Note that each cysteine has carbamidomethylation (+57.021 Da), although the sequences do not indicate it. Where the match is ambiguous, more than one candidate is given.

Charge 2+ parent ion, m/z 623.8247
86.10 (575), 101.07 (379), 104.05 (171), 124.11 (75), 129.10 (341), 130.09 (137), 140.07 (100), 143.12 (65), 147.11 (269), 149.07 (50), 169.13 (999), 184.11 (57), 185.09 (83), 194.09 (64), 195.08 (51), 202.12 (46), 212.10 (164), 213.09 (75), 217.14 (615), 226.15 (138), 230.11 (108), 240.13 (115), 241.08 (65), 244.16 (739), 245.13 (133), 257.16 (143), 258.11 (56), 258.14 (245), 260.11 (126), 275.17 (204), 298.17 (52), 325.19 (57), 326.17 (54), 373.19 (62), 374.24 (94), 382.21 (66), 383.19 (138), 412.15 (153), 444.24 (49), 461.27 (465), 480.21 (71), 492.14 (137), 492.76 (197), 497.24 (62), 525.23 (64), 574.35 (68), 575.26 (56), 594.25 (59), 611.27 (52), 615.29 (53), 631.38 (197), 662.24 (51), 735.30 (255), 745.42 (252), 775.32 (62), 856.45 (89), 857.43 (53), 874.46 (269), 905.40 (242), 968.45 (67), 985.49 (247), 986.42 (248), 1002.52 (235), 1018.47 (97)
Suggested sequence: LMQENGISVQK
ID confidence: 0.99
Calculated mass: 1245.6387 Da
Precursor error: -3.1 ppm
Bonds covered: 9 of 10
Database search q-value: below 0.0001
Protein: Succinate--CoA ligase [GDP-forming] subunit beta, mitochondrial (MEDL_56265, A0A8S3UPA7)
Location: 43-53
Protein's organism: Mytilus edulis
Neutral mass: 1245.635 Da
Order taken from the database: L1-M2
Interpreted peaks: 147.11 [y1] | 275.17 [y2] | 374.24 [y3] | 461.27 [y4] | 574.35 [y5] | 631.38 [y6] | 745.42 [y7] | 874.46 [y8] | 1002.52 [y9] | 245.13 [b2] | 373.19 [b3] | 129.10 [y1-H2O] | 130.09 [y1-NH3] | 257.16 [y2-H2O] | 258.14 [y2-NH3] | 444.24 [y4-NH3] | 856.45 [y8-H2O] | 857.43 [y8-NH3] | 985.49 [y9-NH3] | 492.76 [y9-H2O²⁺] | 217.14 [a2] | 230.11 [internal-QE-CO] | 258.11 [internal-QE] | 260.11 [internal-MQ] | 86.10 [imm. L/I] | 101.07 [imm. Q] | 104.05 [imm. M]

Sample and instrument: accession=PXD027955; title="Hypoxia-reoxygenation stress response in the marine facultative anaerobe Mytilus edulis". The sample derives from Mytilus edulis. The sample: material: digestive gland mitochondria; extract: phosphoprotein enrichment; treatment: normoxic control. The peptides result from digestion with trypsin. Which instrument? Q Exactive.